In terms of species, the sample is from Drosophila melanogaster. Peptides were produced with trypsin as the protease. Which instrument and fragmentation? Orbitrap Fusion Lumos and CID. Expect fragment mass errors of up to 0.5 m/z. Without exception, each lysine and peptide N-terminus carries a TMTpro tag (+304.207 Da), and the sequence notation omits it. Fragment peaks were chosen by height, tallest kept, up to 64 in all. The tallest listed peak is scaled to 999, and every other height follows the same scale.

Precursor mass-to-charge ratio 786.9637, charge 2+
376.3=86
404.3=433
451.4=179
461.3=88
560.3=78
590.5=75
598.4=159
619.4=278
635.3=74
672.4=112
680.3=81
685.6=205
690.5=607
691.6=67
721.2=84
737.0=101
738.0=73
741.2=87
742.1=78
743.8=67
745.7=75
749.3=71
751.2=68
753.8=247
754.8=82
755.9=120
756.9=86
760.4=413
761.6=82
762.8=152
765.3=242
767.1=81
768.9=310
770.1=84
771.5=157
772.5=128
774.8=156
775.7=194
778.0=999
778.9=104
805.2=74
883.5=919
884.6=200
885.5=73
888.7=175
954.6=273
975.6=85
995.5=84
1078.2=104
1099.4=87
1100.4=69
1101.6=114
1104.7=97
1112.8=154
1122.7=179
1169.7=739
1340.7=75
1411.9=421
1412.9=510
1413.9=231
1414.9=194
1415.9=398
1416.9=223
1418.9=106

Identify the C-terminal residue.
K (lysine).

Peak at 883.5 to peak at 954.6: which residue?
The interval measures 71.1 and matches alanine (A), residue mass 71.0.

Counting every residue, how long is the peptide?
Residues: 10.

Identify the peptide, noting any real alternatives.
1. VGGTAPTSFK [0.99]

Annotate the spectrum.
376.3 -> a1; 404.3 -> b1; 451.4 -> y1; 461.3 -> b2; 598.4 -> y2; 619.4 -> b4; 672.4 -> b5-H2O; 690.5 -> b5; 691.6 -> b5 M+1; 778.0 -> parent-H2O++; 883.5 -> y5; 884.6 -> y5 M+1; 888.7 -> b7; 954.6 -> y6; 975.6 -> b8; 1104.7 -> b9-H2O; 1112.8 -> y8; 1122.7 -> b9; 1169.7 -> y9

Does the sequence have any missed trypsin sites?
No.